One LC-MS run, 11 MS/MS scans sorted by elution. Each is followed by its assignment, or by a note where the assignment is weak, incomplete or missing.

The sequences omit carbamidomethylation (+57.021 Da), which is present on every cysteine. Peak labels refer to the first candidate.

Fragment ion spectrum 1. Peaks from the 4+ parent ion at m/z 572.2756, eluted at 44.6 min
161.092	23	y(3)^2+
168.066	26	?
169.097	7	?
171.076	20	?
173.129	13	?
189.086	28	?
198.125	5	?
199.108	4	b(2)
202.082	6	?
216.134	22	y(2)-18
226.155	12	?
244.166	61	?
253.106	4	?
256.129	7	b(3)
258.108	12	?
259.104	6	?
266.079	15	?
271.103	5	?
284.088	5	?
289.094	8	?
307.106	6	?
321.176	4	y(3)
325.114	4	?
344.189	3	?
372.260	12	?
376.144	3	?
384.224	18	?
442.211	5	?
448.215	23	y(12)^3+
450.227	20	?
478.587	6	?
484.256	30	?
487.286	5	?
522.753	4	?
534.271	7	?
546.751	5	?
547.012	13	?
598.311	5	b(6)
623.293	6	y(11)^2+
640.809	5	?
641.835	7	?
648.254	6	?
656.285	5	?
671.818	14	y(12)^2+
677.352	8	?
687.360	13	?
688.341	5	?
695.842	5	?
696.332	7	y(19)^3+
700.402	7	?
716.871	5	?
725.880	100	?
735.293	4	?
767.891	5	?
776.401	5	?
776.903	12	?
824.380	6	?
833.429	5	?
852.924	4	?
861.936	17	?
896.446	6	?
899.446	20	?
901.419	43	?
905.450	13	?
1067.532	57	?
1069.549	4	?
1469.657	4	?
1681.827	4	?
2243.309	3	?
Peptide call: TPGVDKTEDPHRTQGTEDSSK selected as M+1
Conf.: tentative

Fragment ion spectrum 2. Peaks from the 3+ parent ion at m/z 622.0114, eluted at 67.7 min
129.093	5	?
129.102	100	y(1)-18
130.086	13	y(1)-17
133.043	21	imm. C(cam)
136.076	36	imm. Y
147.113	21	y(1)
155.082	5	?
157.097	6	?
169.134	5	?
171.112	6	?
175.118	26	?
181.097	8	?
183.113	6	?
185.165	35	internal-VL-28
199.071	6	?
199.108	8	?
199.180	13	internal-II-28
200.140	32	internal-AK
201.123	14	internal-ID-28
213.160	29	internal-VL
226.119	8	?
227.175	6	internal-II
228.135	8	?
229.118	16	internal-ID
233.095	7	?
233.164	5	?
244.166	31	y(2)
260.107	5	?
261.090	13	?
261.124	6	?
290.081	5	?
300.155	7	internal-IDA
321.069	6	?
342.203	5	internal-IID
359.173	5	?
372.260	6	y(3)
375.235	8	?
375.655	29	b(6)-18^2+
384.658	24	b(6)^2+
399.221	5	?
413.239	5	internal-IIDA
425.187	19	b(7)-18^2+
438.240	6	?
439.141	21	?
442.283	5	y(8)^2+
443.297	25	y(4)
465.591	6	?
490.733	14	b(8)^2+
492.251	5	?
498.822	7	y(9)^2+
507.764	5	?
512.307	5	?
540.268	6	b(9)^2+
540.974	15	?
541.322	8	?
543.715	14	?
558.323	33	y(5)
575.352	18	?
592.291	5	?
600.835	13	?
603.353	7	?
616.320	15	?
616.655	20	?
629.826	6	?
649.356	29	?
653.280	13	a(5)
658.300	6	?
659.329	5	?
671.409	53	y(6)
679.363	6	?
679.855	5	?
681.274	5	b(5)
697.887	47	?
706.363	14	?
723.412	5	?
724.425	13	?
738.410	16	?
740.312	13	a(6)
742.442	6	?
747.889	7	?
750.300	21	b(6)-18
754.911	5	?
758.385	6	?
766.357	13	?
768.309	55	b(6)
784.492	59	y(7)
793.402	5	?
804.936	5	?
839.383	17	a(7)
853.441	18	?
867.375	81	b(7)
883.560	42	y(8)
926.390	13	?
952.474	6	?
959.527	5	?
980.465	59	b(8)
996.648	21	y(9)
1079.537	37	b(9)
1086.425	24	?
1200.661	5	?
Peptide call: RYCSNSVLVIIDAKPK selected as M+1
Conf.: confident
Protein: 26S proteasome non-ATPase regulatory subunit 7 (NEMVEDRAFT_v1g161920, A7RRK5)

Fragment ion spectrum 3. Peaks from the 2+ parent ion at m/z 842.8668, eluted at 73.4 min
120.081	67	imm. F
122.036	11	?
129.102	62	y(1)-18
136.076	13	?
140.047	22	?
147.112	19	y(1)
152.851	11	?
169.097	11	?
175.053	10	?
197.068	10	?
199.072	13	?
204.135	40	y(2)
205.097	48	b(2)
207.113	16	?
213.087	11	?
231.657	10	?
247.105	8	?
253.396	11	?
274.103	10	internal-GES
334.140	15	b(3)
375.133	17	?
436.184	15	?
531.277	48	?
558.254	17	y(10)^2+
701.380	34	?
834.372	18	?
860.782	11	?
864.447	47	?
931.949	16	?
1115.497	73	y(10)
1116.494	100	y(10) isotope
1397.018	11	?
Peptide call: FGESFPDQDDNNIGK selected as M+2
Conf.: fairly confident
Protein: Ion transport domain-containing protein (NEMVEDRAFT_v1g248149, A7SYW3)

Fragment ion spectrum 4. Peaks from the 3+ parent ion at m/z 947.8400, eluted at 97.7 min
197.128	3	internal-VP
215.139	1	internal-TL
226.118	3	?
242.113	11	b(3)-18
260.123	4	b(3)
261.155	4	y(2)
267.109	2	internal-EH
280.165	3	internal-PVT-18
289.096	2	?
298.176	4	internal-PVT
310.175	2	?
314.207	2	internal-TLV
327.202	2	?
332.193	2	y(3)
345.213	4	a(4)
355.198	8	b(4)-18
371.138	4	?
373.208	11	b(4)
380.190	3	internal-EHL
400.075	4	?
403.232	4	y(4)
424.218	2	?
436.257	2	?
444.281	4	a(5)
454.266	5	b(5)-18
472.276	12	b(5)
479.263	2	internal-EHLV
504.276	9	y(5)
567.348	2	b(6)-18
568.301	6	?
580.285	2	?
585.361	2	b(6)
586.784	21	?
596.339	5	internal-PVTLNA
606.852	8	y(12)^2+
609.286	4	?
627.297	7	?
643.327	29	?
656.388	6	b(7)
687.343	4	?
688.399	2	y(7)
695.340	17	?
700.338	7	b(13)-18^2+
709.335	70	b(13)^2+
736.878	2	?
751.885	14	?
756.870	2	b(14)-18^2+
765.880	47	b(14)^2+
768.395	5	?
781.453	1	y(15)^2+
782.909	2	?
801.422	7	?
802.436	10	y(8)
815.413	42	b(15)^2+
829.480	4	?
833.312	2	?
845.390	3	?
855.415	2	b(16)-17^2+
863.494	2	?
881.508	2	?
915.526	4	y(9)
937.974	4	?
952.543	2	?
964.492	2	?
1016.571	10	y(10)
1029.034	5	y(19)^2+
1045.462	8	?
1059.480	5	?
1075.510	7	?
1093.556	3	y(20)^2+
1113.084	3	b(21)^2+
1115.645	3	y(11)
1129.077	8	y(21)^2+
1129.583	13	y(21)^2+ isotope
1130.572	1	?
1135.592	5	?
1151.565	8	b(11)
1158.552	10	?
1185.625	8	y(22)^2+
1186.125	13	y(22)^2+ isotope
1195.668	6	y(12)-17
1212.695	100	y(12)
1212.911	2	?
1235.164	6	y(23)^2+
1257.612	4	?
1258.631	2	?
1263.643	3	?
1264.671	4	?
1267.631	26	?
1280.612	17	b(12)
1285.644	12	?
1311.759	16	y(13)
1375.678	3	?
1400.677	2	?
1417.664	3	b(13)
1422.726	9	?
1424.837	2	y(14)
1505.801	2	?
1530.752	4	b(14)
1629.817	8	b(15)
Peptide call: ASTLVIAEHNDEHLVPVTLNAITAANK
Conf.: confident
Protein: Electron transfer flavoprotein subunit alpha (NEMVEDRAFT_v1g181047, A7RR94)

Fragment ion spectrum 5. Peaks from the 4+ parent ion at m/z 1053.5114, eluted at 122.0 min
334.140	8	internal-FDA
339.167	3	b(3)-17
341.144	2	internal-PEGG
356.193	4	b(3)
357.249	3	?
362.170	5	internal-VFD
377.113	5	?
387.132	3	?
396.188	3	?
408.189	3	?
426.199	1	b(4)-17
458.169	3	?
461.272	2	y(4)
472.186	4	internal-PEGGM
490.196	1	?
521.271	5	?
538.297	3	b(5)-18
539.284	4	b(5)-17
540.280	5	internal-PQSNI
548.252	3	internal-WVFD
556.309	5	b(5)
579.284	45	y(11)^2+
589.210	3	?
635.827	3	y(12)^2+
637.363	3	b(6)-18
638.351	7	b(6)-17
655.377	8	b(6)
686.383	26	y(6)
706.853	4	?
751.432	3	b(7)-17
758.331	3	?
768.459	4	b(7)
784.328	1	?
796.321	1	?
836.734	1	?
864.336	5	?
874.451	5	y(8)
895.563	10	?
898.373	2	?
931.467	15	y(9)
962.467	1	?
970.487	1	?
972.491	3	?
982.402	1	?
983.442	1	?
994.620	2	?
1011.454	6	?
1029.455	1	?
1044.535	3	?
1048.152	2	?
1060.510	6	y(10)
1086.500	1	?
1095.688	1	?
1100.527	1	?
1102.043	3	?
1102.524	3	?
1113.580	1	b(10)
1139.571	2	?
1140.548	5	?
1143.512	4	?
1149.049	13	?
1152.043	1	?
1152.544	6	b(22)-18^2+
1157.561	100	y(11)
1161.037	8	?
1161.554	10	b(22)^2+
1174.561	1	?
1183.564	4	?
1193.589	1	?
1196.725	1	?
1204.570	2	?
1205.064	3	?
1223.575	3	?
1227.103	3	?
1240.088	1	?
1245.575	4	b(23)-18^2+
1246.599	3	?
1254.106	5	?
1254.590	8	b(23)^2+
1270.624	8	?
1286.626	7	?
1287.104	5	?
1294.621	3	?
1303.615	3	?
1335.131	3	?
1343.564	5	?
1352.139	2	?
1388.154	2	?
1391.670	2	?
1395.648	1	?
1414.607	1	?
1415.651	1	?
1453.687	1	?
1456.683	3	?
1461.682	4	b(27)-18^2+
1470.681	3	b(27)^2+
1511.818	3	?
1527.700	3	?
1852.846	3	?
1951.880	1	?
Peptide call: QVQSLVLTDEGNQIAEN(deam)GSHEAWVFDAIPEGGMPQSNIK selected as M+1
Conf.: tentative
Competing matches: QVQSLVLTDEGNQIAENGSHEAWVFDAIPEGGMPQSNIK selected as M+2 [doubtful]
Protein: phenylalanine--tRNA ligase (NEMVEDRAFT_v1g172762, A7SP79)

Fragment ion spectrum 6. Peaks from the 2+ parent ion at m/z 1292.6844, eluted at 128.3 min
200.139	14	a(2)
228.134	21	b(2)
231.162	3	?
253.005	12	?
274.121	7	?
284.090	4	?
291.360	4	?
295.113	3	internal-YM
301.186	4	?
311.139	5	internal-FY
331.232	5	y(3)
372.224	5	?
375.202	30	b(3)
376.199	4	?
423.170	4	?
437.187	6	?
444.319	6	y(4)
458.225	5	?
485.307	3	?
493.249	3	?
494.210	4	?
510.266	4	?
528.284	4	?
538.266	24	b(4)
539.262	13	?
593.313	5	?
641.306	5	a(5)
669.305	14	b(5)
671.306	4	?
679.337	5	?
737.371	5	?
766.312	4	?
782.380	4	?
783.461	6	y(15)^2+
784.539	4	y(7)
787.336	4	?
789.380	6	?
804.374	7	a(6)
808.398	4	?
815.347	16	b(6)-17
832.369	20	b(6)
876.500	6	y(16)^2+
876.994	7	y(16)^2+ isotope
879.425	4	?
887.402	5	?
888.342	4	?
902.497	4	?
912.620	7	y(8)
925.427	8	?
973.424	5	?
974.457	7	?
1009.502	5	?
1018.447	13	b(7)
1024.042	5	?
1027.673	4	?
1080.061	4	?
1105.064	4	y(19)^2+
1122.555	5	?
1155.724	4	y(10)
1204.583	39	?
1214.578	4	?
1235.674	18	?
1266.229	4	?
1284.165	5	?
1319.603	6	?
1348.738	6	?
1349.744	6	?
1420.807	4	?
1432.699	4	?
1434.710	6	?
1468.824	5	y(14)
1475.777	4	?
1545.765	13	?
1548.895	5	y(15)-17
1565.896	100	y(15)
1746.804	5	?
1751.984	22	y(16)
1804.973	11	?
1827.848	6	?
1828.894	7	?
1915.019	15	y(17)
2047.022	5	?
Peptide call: NIFYMYWPGNAAQDKNILLLAK selected as M+1
Conf.: confident
Protein: VPS10 domain-containing protein (NEMVEDRAFT_v1g242499, A7S315)

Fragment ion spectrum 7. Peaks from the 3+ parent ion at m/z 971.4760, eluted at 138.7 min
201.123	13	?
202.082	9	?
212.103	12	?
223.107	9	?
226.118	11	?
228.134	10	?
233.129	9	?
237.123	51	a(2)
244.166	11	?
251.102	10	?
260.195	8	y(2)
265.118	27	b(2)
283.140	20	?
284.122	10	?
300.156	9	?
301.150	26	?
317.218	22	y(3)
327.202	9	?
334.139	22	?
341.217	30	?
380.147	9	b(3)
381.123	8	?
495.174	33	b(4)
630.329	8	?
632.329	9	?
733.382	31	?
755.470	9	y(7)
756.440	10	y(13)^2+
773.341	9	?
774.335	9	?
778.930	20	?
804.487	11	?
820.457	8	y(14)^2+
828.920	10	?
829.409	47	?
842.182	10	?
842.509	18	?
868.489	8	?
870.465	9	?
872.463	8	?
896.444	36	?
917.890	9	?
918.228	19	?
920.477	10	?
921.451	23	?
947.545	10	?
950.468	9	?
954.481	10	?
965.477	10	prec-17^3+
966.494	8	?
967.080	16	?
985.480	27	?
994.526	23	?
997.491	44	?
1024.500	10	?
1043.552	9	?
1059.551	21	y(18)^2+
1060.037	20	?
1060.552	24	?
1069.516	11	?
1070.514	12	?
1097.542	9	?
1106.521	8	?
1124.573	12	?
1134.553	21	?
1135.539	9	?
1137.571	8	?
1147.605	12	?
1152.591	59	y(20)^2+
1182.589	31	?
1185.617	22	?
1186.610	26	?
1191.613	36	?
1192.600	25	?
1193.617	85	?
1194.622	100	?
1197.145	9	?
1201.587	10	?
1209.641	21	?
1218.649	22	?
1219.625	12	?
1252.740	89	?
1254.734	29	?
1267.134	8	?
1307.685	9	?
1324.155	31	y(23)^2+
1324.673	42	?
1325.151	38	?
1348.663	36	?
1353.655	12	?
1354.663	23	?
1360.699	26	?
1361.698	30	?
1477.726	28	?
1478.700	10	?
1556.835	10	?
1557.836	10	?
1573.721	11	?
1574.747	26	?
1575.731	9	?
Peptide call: TYDDIGEMFAEQPRQDFLPLIDGLK selected as M+1
Conf.: leaning
Competing matches: TYDDIGEMFAEQ(deam)PRQDFLPLIDGLK [doubtful]

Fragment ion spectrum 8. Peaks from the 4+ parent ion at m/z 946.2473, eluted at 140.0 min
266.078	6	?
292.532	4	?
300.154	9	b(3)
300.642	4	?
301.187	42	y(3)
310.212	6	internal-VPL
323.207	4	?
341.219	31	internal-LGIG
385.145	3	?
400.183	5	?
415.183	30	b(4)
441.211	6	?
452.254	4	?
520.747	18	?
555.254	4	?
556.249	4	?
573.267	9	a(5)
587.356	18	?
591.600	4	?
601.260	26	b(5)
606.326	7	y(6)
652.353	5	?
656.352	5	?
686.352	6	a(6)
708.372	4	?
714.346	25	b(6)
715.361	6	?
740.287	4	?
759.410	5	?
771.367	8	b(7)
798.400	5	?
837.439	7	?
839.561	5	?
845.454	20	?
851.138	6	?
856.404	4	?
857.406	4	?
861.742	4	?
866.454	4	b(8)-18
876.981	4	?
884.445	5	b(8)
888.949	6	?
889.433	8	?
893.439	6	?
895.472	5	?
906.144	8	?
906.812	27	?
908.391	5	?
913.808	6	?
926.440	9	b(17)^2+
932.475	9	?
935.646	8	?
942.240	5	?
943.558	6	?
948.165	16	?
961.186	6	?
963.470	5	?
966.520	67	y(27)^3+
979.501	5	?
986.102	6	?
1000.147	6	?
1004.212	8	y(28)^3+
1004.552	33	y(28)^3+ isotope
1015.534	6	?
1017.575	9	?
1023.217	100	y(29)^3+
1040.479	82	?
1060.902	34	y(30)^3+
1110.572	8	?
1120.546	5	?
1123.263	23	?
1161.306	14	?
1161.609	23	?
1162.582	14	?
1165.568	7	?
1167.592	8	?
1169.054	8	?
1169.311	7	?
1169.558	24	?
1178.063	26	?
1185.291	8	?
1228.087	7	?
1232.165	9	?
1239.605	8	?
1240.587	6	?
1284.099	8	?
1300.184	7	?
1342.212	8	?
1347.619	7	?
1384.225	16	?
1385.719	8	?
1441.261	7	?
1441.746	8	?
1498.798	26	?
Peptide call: DLADWLGIGSAGMFNFRPSVRPVPLEVHITGFPGK selected as M+1
Conf.: leaning
Competing matches: DLADWLGIGSAGMFN(deam)FRPSVRPVPLEVHITGFPGK [doubtful]
Protein: Activating signal cointegrator 1 complex subunit 3 (NEMVEDRAFT_v1g88887, A7RPC5)

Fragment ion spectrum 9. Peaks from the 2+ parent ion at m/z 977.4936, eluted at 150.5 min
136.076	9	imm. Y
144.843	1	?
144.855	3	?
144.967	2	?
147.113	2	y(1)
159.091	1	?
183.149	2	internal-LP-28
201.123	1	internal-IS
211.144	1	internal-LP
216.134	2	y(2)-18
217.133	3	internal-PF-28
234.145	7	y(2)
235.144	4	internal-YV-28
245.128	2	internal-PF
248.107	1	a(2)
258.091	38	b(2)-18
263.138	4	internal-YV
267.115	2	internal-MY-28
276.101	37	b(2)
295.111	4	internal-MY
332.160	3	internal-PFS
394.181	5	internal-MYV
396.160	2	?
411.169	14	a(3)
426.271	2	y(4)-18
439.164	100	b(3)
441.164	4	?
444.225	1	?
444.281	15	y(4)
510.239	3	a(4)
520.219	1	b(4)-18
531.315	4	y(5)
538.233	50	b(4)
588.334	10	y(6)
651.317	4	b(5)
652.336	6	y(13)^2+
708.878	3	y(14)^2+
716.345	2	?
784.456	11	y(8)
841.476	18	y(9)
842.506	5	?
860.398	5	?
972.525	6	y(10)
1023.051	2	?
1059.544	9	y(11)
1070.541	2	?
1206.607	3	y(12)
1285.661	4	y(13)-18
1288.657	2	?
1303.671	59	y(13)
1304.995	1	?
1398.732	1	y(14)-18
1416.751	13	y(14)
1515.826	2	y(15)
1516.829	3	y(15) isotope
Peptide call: (carb)-TMYVLPFSMGPVGSPISK
Conf.: fairly confident
Protein: phosphoenolpyruvate carboxykinase (GTP) (NEMVEDRAFT_v1g166166, A7S416)

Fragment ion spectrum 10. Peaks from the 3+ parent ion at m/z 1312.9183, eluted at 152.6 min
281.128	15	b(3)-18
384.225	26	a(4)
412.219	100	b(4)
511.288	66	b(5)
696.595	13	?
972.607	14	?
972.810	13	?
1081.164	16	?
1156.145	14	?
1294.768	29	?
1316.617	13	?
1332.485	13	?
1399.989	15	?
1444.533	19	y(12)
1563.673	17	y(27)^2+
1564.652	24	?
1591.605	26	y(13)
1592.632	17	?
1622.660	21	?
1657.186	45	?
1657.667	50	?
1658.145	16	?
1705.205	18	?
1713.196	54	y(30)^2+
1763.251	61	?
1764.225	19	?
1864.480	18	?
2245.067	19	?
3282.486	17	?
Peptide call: SPNIVLADSDVDFAVDMSHFALFFNQGQCCCAGSR selected as M+1
Conf.: tentative

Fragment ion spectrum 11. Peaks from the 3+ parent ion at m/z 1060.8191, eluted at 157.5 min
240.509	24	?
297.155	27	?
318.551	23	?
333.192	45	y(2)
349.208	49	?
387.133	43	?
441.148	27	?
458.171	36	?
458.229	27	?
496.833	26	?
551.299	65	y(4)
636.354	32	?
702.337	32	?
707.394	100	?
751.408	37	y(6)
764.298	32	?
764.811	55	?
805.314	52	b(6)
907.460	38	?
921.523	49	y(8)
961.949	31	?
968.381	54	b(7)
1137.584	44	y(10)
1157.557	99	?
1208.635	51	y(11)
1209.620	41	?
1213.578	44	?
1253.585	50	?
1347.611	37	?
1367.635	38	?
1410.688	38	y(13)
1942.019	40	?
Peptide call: WCACNIYSTQNEVAAAMAESGLSIFAWK selected as M+2
Conf.: fairly confident
Protein: Adenosylhomocysteinase (NEMVEDRAFT_v1g192745, A7SRK8)

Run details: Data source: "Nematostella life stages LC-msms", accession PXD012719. The biological material was derived from Nematostella vectensis. Protease: trypsin. The measurements used Q Exactive as the mass spectrometer and HCD for fragmentation.